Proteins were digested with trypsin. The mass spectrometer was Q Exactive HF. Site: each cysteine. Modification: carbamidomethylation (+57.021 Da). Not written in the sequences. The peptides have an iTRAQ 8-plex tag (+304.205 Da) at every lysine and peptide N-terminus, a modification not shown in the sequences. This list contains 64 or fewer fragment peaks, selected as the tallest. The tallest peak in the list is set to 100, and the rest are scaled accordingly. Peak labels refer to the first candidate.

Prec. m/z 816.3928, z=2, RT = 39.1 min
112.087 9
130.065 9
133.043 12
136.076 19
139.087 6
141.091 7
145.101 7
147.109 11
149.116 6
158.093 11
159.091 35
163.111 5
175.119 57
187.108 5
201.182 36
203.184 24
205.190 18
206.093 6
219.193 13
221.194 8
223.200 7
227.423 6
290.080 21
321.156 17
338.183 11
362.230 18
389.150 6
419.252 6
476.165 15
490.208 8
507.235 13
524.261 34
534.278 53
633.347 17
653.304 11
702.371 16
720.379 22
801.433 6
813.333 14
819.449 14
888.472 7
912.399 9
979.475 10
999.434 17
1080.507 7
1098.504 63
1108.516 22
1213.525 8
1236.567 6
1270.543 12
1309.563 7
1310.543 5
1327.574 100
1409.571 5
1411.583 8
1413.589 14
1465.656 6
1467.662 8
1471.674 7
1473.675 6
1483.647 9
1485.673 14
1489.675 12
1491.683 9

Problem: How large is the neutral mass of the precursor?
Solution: 1630.771 Da; that is (m/z − 1.00728) times 2.

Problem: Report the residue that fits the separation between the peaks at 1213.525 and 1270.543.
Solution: The gap comes to 57.018. The residue that fits is glycine (G), residue mass 57.021.

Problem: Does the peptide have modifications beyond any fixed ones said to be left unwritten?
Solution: Modifications to report: none.

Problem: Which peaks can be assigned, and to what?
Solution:
ion	m/z
imm. R-NH3	112.087
imm. C(cam)	133.043
imm. Y	136.076
y1-NH3	158.093
imm. W	159.091
y1	175.119
int VS	187.108
int CE	290.080
y2-NH3	321.156
y2	338.183
b1	362.230
b2	419.252
y3-NH3	507.235
y3	524.261
b3	534.278
b4	633.347
y4	653.304
b5-H2O	702.371
b5	720.379
b6-H2O	801.433
y5	813.333
b6	819.449
y6	912.399
b7	979.475
y7	999.434
y8-H2O	1080.507
y8	1098.504
b8	1108.516
y9	1213.525
y10	1270.543

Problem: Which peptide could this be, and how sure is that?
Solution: GGDVSVCEWYR
Conf.: 0.99

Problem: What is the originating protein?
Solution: Cytochrome c oxidase subunit 6B1 (COX6B1, A0A452FRY9), residues 48 to 58 (not unique: other genes encoding it, 1).

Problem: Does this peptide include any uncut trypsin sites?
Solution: There are none.

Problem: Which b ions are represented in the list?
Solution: b1, b2, b3, b4, b5, b6, b7 and b8.